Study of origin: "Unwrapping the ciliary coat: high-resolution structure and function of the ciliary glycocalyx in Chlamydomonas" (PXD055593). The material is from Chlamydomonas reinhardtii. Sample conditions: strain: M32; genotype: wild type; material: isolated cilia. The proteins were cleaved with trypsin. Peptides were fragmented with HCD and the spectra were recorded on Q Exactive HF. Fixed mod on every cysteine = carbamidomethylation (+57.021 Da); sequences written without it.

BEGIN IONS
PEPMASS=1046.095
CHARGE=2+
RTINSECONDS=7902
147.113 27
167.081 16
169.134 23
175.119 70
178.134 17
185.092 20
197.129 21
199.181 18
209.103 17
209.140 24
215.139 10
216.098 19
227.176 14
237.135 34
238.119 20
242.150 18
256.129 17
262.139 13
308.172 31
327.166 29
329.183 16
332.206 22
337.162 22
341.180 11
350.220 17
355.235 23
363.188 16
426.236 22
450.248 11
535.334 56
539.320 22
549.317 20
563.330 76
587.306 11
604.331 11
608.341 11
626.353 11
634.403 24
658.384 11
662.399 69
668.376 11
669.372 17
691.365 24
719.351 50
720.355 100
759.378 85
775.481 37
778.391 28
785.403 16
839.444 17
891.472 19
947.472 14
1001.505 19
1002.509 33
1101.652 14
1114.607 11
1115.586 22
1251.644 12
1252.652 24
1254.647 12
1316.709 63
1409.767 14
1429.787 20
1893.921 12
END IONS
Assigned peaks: y1 +K 147.11, y2 +D 262.14, y3 +T 363.19, y5 +QL 604.33, y6 +S 691.37, y7 +S 778.39, y8 +L 891.47, y13 1316.71, y14 +I 1429.79, b2 +IL 227.18, b3 +Q 355.24, b5 +AH 563.33, b6 +V 662.40, b7 +I 775.48, b11 1101.65, y5-NH3 587.31, y11-H2O 1114.61, y11-NH3 1115.59, a2 199.18, a5 535.33, a6 634.40, int. PSA-H2O 238.12, int. AAV 242.15, int. PSA 256.13, int. AHV 308.17, int. PSAA 327.17, int. SQL 329.18, int. QAH 337.16, int. HVI 350.22, int. PSAAV 426.24, int. LQAH 450.25, int. PSAAVL 539.32
Putative peptide: ILQAHVIPSAAVLSSQLTDK (confidence 99%)
Calculated mass: 2090.1736 Da
Matched intensity: 51%
Bond coverage: 13 of 19
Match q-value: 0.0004
Source protein: FAS1 domain-containing protein (CHLRE_12g492600v5, A8JDR9)
Protein positions: 392-411
Protein's organism: Chlamydomonas reinhardtii
Residues whose order the peaks leave open: A4-H5, P8-A11, Q16-L17